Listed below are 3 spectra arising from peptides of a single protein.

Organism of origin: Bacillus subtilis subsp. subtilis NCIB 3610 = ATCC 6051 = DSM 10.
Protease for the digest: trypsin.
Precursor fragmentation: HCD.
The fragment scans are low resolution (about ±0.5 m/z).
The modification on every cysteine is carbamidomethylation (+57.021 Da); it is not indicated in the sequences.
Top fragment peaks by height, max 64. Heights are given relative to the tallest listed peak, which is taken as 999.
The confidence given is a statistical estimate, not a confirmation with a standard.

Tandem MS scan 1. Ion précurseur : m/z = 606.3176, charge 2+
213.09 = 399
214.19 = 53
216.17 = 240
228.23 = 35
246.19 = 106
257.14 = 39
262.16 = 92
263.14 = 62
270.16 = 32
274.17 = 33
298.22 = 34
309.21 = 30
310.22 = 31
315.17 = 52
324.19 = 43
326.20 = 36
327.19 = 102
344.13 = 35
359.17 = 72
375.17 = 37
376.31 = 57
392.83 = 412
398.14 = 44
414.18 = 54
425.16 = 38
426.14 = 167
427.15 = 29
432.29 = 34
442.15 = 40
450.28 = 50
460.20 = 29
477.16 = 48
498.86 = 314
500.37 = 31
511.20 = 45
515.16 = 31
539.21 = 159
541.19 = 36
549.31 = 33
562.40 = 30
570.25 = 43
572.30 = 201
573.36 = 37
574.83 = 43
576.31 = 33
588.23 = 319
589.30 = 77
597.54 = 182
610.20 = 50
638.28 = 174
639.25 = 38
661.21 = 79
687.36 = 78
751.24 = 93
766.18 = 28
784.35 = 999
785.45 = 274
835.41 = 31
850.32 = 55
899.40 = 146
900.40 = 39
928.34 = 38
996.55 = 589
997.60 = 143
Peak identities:
| m/z | ion |
|---|---|
| 246.19 | y2 +VK |
| 359.17 | y3 +I |
| 572.30 | y6 +GGV |
| 687.36 | y7 +D |
| 344.13 | y7²⁺ |
| 784.35 | y8 +P |
| 392.83 | y8²⁺ |
| 899.40 | y9 +D |
| 996.55 | y10 +P |
| 498.86 | y10²⁺ |
| 216.17 | b2 +NT |
| 597.54 | p-H2O²⁺ |
| 573.36 | y6 M+1 |
| 785.45 | y8 M+1 |
| 900.40 | y9 M+1 |
| 997.60 | y10 M+1 |
Peptide call: NTPDPDGGVIVK
Reliability: 99%

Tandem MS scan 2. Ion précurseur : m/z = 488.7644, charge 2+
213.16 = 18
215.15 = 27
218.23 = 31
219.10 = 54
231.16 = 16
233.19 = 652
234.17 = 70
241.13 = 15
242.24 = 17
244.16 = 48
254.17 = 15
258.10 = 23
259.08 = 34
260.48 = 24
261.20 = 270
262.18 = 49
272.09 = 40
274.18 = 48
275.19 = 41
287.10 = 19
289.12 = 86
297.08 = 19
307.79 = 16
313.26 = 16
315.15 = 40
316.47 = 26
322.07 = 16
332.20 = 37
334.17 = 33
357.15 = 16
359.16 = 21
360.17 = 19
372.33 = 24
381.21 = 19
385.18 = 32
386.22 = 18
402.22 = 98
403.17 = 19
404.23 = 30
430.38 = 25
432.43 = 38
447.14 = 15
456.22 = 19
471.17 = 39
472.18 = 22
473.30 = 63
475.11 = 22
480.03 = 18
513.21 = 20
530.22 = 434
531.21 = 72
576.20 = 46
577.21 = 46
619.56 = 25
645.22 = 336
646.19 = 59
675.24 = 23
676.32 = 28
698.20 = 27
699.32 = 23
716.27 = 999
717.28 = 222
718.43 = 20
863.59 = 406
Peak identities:
| m/z | ion |
|---|---|
| 289.12 | y3 +GGR |
| 402.22 | y4 +L |
| 473.30 | y5 +A |
| 530.22 | y6 +G |
| 645.22 | y7 +D |
| 716.27 | y8 +A |
| 863.59 | y9 +F |
| 261.20 | b2 +IF |
| 332.20 | b3 +A |
| 215.15 | y2-NH3 |
| 272.09 | y3-NH3 |
| 385.18 | y4-NH3 |
| 233.19 | a2 |
| 403.17 | y4 M+1 |
| 531.21 | y6 M+1 |
| 646.19 | y7 M+1 |
| 717.28 | y8 M+1 |
Peptide call: IFADGALGGR
Reliability: 99%

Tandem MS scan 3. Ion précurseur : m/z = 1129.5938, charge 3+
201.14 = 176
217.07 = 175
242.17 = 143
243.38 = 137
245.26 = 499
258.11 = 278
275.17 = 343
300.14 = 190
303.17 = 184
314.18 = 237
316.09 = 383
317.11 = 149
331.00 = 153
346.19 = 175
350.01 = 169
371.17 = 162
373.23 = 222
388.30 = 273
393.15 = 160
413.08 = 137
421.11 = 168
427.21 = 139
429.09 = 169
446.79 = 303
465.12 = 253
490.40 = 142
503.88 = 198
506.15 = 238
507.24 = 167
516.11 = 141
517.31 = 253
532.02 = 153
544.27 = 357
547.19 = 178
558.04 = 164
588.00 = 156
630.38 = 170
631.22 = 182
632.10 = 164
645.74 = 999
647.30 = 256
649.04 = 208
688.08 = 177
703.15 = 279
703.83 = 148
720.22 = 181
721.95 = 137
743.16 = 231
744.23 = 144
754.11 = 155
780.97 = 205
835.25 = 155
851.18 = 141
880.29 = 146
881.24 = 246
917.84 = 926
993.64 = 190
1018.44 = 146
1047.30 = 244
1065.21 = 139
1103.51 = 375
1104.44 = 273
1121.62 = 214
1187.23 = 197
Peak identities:
| m/z | ion |
|---|---|
| 275.17 | y2 +KK |
| 388.30 | y3 +I |
| 517.31 | y4 +E |
| 630.38 | y5 +L |
| 993.64 | y8 +LHL |
| 1121.62 | y9 +Q |
| 645.74 | y11²⁺ +PA |
| 1103.51 | y20²⁺ |
| 314.18 | b3 +IAE |
| 371.17 | b4 +G |
| 720.22 | b7 +YDA |
| 835.25 | b8 +D |
| 258.11 | y2-NH3 |
| 631.22 | b6-H2O |
| 316.09 | y5²⁺ or b6-H2O²⁺ |
Peptide call: IAEGYDADFTVLSGDPFAIDPAQLHLLEIKK
Reliability: 99%

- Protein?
  Putative amidohydrolase YtcJ (ytcJ, O34355).

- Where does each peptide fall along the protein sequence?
  NTPDPDGGVIVK (162-173), IFADGALGGR (283-292), IAEGYDADFTVLSGDPFAIDPAQLHLLEIKK (487-517).

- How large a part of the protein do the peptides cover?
  53 of 529 amino acid residues (10%).